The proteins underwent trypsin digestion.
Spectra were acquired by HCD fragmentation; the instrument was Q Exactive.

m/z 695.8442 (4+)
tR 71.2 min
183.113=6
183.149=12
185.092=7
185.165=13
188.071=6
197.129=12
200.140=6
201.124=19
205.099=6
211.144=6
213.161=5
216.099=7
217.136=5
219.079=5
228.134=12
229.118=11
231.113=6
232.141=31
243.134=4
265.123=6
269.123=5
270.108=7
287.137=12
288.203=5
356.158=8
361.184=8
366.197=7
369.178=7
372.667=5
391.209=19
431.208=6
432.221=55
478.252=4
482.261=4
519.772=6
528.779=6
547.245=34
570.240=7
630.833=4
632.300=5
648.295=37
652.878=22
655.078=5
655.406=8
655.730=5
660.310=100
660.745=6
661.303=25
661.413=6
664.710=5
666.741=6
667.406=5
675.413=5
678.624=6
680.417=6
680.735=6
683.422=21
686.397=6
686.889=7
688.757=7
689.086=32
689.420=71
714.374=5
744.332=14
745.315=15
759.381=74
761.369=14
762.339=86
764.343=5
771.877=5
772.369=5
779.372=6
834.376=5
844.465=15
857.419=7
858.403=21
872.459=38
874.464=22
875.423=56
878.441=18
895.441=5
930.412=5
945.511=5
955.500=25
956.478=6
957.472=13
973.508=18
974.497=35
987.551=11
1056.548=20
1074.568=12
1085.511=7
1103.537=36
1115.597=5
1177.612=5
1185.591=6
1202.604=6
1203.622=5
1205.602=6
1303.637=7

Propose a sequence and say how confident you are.
AYRPGDVLTTMSGQTVEVLNTDAEGR (confident, 99%)

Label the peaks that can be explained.
183.113	int TV-H2O
185.165	int VL-CO
200.140	int LN-CO
201.124	int TV
213.161	int VL
216.099	int NT
219.079	int MS
228.134	int LN
229.118	int VE
232.141	y2
265.123	y5-H2O++
269.123	int GQT-H2O
270.108	int PGD
287.137	int GQT
361.184	y3
369.178	int PGDV
372.667	y7-H2O++
391.209	b3
432.221	y4
478.252	b9-H2O++
482.261	int PGDVL
528.779	b10-H2O++
547.245	y5
648.295	y6
660.310	b6
744.332	y7-H2O
745.315	y7-NH3
759.381	b7
762.339	y7
779.372	y15-H2O++
844.465	a8
857.419	y8-H2O
858.403	y8-NH3
872.459	b8
875.423	y8
945.511	a9
955.500	b9-H2O
956.478	b9-NH3
957.472	y9-NH3
973.508	b9
974.497	y9
1056.548	b10-H2O
1074.568	b10
1103.537	y10
1177.612	a11
1202.604	y11
1205.602	b11